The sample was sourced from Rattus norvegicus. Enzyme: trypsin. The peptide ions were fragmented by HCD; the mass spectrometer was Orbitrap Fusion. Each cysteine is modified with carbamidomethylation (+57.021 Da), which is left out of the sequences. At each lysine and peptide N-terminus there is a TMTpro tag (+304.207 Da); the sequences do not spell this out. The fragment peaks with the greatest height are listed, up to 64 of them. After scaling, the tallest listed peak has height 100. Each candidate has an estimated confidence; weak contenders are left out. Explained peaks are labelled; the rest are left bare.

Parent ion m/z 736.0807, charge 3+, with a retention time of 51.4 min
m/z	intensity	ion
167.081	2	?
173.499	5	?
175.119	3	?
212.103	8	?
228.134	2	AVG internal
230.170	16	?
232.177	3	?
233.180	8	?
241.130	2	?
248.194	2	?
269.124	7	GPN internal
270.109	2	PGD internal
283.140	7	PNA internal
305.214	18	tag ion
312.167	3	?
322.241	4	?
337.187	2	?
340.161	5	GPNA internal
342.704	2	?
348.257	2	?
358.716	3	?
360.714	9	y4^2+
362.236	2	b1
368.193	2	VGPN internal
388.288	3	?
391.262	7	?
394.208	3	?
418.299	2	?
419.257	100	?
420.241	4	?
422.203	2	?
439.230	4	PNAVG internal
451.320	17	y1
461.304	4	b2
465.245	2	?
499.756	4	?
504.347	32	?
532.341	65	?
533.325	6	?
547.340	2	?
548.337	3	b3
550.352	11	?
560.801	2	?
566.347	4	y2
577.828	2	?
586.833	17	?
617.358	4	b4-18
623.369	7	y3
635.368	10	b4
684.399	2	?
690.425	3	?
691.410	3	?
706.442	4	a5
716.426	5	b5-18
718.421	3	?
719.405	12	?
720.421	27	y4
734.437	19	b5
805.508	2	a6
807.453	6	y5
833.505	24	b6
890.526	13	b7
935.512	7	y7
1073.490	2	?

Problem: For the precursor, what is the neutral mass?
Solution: 2205.220 Da, from (m/z − 1.00728) × 3.

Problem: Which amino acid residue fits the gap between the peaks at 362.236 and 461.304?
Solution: The spacing comes out at 99.068. That corresponds to valine (V), residue mass 99.068.

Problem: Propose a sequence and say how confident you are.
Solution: GVSSVVGPNAVGASPGDK - 0.99

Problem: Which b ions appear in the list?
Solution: b1, b2, b3, b4, b5, b6 and b7.